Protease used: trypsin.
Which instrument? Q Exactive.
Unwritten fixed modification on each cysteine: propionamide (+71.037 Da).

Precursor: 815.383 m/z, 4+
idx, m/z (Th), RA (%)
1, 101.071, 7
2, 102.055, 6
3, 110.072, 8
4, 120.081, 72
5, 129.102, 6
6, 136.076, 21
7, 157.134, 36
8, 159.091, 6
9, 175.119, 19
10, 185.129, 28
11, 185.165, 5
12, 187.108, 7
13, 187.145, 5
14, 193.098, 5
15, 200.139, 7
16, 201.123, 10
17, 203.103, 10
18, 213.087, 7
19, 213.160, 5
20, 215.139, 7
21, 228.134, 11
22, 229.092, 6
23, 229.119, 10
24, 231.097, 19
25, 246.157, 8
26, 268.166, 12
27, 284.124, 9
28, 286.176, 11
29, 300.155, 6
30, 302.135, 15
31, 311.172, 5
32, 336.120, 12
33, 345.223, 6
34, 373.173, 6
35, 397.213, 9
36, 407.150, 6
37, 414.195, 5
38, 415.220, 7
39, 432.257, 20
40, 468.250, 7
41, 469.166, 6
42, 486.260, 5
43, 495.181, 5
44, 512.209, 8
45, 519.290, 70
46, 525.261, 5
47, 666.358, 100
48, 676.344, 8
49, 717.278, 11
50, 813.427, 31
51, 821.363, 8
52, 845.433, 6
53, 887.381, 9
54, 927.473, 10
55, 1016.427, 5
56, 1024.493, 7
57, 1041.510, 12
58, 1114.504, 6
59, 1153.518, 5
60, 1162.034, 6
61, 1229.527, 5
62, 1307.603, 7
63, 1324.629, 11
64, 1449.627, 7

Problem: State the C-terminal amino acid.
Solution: R, arginine.

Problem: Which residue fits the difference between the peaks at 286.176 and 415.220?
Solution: The separation is 129.044, consistent with glutamate (E) at residue mass 129.043.

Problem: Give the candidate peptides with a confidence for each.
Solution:
1. ALTEAGYDVQAVFTHTDDPGENNFFSSVAR (almost certain)

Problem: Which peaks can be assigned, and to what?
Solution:
175.119: y(1)
246.157: y(2)
345.223: y(3)
432.257: y(4)
519.290: y(5)
666.358: y(6)
813.427: y(7)
927.473: y(8)
1041.510: y(9)
1324.629: y(12)
185.129: b(2)
286.176: b(3)
415.220: b(4)
486.260: b(5)
821.363: b(8)
1024.493: y(9)-17
1307.603: y(12)-17
268.166: b(3)-18
397.213: b(4)-18
468.250: b(5)-18
157.134: a(2)
187.108: SV internal
187.145: LT-28 internal
200.139: VQ-28 internal
203.103: TE-28 internal
213.087: DP internal
215.139: LT internal
228.134: VQ internal
229.092: NN internal
231.097: TE internal
284.124: PGE internal
302.135: TEA internal
336.120: GYD internal
469.166: HTDD internal
512.209: PGENN internal
101.071: imm(Q)
102.055: imm(E)
110.072: imm(H)
120.081: imm(F)
136.076: imm(Y)